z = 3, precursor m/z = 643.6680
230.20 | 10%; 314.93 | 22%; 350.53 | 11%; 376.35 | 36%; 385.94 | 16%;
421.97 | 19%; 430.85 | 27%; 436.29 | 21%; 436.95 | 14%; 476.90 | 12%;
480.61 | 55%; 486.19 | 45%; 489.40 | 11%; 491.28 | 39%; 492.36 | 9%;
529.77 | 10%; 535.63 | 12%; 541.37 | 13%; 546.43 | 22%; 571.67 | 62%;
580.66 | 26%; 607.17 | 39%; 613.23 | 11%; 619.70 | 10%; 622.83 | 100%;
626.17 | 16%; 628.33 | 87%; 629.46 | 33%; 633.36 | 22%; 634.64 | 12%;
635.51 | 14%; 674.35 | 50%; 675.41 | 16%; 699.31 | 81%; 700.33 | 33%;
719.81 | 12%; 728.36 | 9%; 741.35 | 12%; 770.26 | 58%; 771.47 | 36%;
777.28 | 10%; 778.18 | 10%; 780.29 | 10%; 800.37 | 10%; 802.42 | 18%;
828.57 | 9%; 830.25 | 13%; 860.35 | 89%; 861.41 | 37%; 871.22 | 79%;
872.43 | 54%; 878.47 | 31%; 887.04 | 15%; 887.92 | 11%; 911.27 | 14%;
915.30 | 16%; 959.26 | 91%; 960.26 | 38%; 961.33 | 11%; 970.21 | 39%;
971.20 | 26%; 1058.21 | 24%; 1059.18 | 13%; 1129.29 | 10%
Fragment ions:
y7++ 385.94
y8++ 436.29
y9++ 486.19
y4 491.28
y4 isotope 492.36
b7++ or y14+++ 529.77
y10++ 535.63
b8++ 580.66
y5 or y11++ 628.33
b4 674.35
b4 isotope 675.41
y6 699.31
y6 isotope 700.33
b11++ 719.81
y7 770.26
b12++ 800.37
b13++ 828.57
b5 860.35
b5 isotope 861.41
y8 871.22
b6 959.26
b6 isotope 960.26
y9 970.21
y9 isotope 971.20
Suggested sequence: [+229.1629]-ISEDWVVTAAHC[+57.0215]GVR
Probability correct: 99%
Molecular formula: C81[13C]4H134N23[15N]O25S
Bonds covered: 9 of 14
Precursor neutral mass: 1927.982 Da
Specificity: one end was not made by the enzyme
Order not shown by the fragments: I1-D4, A10-H11, V14-R15

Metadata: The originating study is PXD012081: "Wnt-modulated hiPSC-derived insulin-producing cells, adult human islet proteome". The biological source of the sample is Homo sapiens. Experimental condition: run type: fraction series; material: hiPSC-derived pancreatic endocrine cells and adult pancreatic islets (mixed in TMT pool); extract: basic pH reversed-phase peptide fraction. The protease here was trypsin. The spectra come from Orbitrap Fusion, and fragmentation was by CID. MS2 resolution: low (0.5 m/z tolerance).